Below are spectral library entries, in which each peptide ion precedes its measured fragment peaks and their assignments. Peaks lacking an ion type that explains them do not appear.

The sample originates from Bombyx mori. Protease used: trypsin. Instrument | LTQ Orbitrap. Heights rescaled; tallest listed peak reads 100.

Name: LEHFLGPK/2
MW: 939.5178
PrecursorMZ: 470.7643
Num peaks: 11
215.138 10 a2
243.133 6 b2
301.186 8 y3
349.702 100 y6++
380.191 6 b3
405.217 11 y7-H2O++
527.261 4 b4
561.338 22 y5
640.344 5 b5
698.396 48 y6
827.439 5 y7
ID confidence: secure

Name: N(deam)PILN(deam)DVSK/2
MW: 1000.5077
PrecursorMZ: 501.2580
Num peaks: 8
326.170 28 b3
395.219 19 y7++
439.253 23 b4
443.746 16 y8++
448.240 7 y4
563.265 63 y5
676.349 100 y6
789.434 31 y7
ID confidence: secure

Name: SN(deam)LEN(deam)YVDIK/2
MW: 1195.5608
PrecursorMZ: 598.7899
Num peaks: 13
260.197 18 y2
375.225 37 y3
427.182 18 b4-H2O
445.194 20 b4
474.293 23 y4
497.759 41 y8++
637.358 27 y5
723.284 18 b6
752.385 100 y6
822.354 30 b7
881.430 84 y7
994.511 45 y8
1050.473 20 b9
ID confidence: secure